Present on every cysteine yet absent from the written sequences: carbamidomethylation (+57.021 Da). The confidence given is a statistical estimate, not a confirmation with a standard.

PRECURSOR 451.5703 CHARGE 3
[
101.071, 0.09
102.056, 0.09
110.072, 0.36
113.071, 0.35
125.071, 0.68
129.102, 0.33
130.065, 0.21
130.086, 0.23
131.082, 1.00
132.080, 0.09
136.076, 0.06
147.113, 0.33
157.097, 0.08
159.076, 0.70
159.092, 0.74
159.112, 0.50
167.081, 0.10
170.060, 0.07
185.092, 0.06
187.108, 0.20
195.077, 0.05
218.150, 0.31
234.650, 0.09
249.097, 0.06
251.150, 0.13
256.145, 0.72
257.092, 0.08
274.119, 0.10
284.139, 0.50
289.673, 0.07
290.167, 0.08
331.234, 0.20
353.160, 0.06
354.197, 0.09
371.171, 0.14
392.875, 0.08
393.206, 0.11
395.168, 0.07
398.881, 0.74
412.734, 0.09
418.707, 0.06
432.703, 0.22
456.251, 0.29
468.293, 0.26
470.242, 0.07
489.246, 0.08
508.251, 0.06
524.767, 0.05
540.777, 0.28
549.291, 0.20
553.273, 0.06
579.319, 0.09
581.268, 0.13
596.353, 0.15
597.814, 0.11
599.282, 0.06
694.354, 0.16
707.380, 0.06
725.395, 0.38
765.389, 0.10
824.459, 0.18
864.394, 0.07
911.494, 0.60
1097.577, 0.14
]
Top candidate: ASPWSVEQHLAK
ID confidence: 99%
Could also be: nothing close
Modifications: none; Molecular formula: C61H93N17O18; Precursor mass error: +0.5 ppm; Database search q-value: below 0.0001; Protein's organism: Myxococcus xanthus; Precursor neutral mass: 1351.689 Da; Order taken from the database: A1-S2
Peak identities:
| m/z | ion |
|---|---|
| 101.071 | imm Q |
| 102.056 | imm E |
| 110.072 | imm H |
| 129.102 | y1-H2O |
| 130.086 | y1-NH3 |
| 131.082 | a2 |
| 147.113 | y1 |
| 157.097 | internal SP-CO |
| 159.076 | b2 |
| 159.092 | imm W |
| 159.112 | internal SV-CO |
| 167.081 | internal SP-H2O |
| 185.092 | internal SP |
| 187.108 | internal SV |
| 218.150 | y2 |
| 234.650 | y4^2+ |
| 251.150 | internal HL |
| 256.145 | internal PW-CO |
| 274.119 | internal WS |
| 284.139 | internal PW |
| 290.167 | y5-NH3^2+ |
| 331.234 | y3 |
| 353.160 | internal SPW-H2O |
| 354.197 | y6-H2O^2+ |
| 371.171 | internal SPW |
| 395.168 | internal EQH |
| 398.881 | y10^3+ |
| 412.734 | y7^2+ |
| 456.251 | y8^2+ |
| 468.293 | y4 |
| 470.242 | internal PWSV |
| 508.251 | internal EQHL |
| 540.777 | y9-NH3^2+ |
| 549.291 | y9^2+ |
| 579.319 | y5-NH3 |
| 596.353 | y5 |
| 597.814 | y10^2+ |
| 599.282 | internal PWSVE |
| 707.380 | y6-H2O |
| 725.395 | y6 |
| 824.459 | y7 |
| 911.494 | y8 |
| 1097.577 | y9 |

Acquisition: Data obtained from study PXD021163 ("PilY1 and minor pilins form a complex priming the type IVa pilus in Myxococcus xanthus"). The sample analysed here came from Myxococcus xanthus DK 1622. Conditions of this sample: strain: DK1622 derivative. The proteins underwent trypsin digestion. The instrument was Q Exactive.